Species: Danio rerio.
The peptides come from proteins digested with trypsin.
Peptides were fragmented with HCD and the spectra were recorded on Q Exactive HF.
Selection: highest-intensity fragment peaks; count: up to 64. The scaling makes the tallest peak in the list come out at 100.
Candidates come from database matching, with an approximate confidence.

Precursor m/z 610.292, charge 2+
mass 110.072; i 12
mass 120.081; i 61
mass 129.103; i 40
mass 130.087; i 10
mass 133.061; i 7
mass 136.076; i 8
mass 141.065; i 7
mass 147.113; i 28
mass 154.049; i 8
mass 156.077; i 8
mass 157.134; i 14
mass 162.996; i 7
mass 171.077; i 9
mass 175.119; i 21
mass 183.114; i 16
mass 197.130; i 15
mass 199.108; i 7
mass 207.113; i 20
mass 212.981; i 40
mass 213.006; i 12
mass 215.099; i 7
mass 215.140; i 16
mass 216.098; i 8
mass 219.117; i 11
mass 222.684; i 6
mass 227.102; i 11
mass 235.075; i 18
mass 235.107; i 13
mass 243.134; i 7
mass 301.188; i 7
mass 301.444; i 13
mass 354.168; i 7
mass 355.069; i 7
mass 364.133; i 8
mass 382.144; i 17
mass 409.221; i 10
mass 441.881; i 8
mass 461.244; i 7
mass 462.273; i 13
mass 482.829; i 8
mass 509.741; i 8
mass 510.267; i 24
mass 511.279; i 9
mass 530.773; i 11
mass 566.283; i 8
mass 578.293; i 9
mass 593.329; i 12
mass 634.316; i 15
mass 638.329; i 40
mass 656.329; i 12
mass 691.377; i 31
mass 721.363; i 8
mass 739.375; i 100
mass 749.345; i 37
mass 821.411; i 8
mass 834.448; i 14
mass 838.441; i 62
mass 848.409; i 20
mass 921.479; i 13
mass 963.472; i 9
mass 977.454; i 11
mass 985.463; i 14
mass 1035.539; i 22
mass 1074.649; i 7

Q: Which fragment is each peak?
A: 739.38 [y6], 838.44 [y7], 120.08 [Imm-F], 638.33 [y5], 510.27 [y4], 175.12 [y1], 207.11 [a2], 382.14 [b3], 985.46 [y8], 235.11 [b2], 921.48 [y8-CH4SO], 409.22 [y3], 578.29 [p-CH4SO++], 364.13 [b3-H2O], 821.41 [y7-NH3], 721.36 [y6-H2O]

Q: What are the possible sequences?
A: FSM[+15.9949]VTQTSFR - 99%

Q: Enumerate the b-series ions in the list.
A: b2 and b3.

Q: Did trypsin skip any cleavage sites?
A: No, none.